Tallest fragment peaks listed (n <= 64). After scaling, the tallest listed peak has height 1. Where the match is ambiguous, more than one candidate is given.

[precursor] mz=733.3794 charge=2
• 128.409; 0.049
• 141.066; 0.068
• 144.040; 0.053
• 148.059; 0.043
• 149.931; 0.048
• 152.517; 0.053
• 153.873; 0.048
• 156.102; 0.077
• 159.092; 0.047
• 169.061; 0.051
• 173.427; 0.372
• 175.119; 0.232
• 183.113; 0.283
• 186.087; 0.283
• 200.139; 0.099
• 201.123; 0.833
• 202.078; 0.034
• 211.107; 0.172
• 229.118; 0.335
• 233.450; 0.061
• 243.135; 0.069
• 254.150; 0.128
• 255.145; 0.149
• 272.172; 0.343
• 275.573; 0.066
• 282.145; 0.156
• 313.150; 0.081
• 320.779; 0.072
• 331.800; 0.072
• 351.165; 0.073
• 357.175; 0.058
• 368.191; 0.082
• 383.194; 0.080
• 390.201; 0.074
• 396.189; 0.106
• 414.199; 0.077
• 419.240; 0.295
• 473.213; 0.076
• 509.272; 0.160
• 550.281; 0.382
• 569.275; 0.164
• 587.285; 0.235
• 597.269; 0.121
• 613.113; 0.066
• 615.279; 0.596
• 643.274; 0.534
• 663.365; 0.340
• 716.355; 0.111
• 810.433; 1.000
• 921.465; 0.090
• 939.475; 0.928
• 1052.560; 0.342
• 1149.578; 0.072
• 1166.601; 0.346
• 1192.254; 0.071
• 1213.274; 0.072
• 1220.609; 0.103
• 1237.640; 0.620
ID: EVANLEFLMFPR
Certainty: 99%
Modifications: none | Molecular formula: C68H104N16O18S | Error: +0.5 ppm | Share of listed intensity explained: 65% | Cleavages seen: 10 of 11 | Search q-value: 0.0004
Matched peaks:
- 175.119: y1
- 186.087: int(AN)
- 201.123: a2
- 211.107: b2-H2O
- 229.118: b2
- 243.135: int(LE)
- 255.145: y2-NH3
- 272.172: y2
- 282.145: b3-H2O
- 357.175: int(NLE)
- 390.201: int(LEF)
- 396.189: b4-H2O
- 414.199: b4
- 419.240: y3
- 509.272: b5-H2O
- 550.281: y4
- 663.365: y5
- 810.433: y6
- 921.465: y7-H2O
- 939.475: y7
- 1052.560: y8
- 1149.578: y9-NH3
- 1166.601: y9
- 1220.609: y10-NH3
- 1237.640: y10

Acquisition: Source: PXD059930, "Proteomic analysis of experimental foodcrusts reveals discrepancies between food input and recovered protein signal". Enzyme: trypsin. Precursors were fragmented using HCD; instrument: Orbitrap Fusion.